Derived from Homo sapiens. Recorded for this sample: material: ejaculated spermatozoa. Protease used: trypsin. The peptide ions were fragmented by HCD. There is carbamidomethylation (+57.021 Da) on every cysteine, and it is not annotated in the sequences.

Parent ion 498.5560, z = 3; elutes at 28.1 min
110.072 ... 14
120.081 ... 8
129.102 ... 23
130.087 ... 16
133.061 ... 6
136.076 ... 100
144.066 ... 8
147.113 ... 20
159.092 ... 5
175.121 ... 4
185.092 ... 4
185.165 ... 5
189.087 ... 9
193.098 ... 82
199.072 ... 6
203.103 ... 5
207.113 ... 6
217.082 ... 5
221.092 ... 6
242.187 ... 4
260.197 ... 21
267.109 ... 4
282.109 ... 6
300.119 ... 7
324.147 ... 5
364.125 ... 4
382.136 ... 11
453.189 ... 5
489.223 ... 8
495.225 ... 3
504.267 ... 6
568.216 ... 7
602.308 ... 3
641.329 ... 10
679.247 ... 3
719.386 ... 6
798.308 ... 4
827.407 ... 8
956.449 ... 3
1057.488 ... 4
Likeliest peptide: GYDTTEWHEDLK (prob. 0.99)
Mods: none | Theoretical neutral mass: 1492.6470 Da | Mass error: -0.6 ppm | Backbone bonds with an ion: 8 of 11 | Protein match: Dynein axonemal heavy chain 7 (DNAH7, Q8WXX0) | Taxon: Homo sapiens | Observed mass: 1492.646 Da | Order taken from the database: G1-Y2, D3-T4, E9-D10
Marked peaks:
110.072 ... 14 [immonium H]
120.081 ... 8 [n/a]
129.102 ... 23 [y(1)-H2O]
130.087 ... 16 [y(1)-NH3]
133.061 ... 6 [n/a]
136.076 ... 100 [immonium Y]
144.066 ... 8 [n/a]
147.113 ... 20 [y(1)]
159.092 ... 5 [immonium W]
175.121 ... 4 [n/a]
185.092 ... 4 [TT-H2O internal]
185.165 ... 5 [n/a]
189.087 ... 9 [DT-CO internal]
193.098 ... 82 [a(2)]
199.072 ... 6 [DT-H2O internal]
203.103 ... 5 [TT internal]
207.113 ... 6 [n/a]
217.082 ... 5 [DT internal]
221.092 ... 6 [b(2)]
242.187 ... 4 [y(2)-H2O]
260.197 ... 21 [y(2)]
267.109 ... 4 [HE internal]
282.109 ... 6 [n/a]
300.119 ... 7 [n/a]
324.147 ... 5 [WH internal]
364.125 ... 4 [HED-H2O internal]
382.136 ... 11 [HED internal]
453.189 ... 5 [EWH internal]
489.223 ... 8 [n/a]
495.225 ... 3 [n/a]
504.267 ... 6 [y(4)]
568.216 ... 7 [WHED internal]
602.308 ... 3 [n/a]
641.329 ... 10 [y(5)]
679.247 ... 3 [n/a]
719.386 ... 6 [n/a]
798.308 ... 4 [n/a]
827.407 ... 8 [y(6)]
956.449 ... 3 [y(7)]
1057.488 ... 4 [y(8)]